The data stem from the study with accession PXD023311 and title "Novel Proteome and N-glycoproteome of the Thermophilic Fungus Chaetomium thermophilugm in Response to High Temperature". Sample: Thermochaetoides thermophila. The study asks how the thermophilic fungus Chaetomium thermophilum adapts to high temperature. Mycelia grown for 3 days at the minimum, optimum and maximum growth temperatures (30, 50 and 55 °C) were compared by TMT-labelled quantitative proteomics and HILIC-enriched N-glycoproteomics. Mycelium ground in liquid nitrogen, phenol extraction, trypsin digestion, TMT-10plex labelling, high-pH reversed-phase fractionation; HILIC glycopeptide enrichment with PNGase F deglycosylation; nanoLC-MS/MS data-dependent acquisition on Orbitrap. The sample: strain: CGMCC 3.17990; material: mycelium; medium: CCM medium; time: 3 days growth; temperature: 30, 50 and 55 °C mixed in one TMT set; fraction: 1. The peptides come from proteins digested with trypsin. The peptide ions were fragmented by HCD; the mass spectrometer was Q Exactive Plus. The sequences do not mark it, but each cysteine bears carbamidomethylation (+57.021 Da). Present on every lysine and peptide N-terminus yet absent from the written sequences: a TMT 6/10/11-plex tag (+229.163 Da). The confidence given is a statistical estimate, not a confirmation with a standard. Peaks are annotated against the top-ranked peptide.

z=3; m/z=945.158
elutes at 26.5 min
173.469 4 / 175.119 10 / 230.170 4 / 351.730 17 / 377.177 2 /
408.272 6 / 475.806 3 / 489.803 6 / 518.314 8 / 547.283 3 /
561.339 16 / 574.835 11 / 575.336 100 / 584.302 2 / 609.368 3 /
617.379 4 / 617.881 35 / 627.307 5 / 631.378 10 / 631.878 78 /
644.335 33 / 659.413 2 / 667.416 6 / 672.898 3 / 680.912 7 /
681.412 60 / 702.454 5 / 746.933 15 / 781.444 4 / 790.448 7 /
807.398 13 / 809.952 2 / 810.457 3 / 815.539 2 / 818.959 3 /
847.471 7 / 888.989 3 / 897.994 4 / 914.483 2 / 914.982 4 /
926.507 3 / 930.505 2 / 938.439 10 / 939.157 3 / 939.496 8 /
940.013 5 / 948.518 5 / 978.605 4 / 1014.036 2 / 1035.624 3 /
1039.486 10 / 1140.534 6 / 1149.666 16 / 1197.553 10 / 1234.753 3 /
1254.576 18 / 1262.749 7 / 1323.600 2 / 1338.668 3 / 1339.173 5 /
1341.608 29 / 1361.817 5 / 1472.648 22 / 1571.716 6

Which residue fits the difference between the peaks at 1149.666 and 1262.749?
Observed 113.083, residue mass 113.084, matched to leucine or isoleucine (L/I).

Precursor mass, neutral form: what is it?
From (m/z − 1.00728) × 3 we get 2832.452 Da.

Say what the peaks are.
575.336: b_6^2+
631.878: b_7^2+
681.412: b_8^2+
644.335: y_6
1341.608: y_13
1472.648: y_14
1254.576: y_12
351.730: b_2^2+
1149.666: b_6
746.933: b_9^2+
807.398: y_7
1039.486: y_9
175.119: y_1
938.439: y_8
1197.553: y_11
518.314: b_5^2+
939.496: precursor-H2O^3+ iso1
1262.749: b_7
790.448: b_10^2+
847.471: b_12^2+
1571.716: y_15
489.803: b_4^2+
408.272: b_3^2+
1140.534: y_10
627.307: y_6-NH3
1361.817: b_8
702.454: b_2
948.518: b_14^2+
897.994: b_13^2+
230.170: whole tag
781.444: b_10-H2O^2+
978.605: b_4
888.989: b_13-H2O^2+
1234.753: a_7
1035.624: b_5
818.959: b_11^2+
672.898: b_8-NH3^2+
939.157: precursor-H2O^3+
547.283: y_5
810.457: b_11-H2O^2+ iso1
815.539: b_3
377.177: y_3
1014.036: b_15^2+
1323.600: y_13-H2O
809.952: b_11-H2O^2+

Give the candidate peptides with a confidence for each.
KDLYGNIVMSGGTTMYPGLSDR - 0.99

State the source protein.
Actin (CTHT_0062070, G0SE15, Chaetomium thermophilum), residues 291 to 312.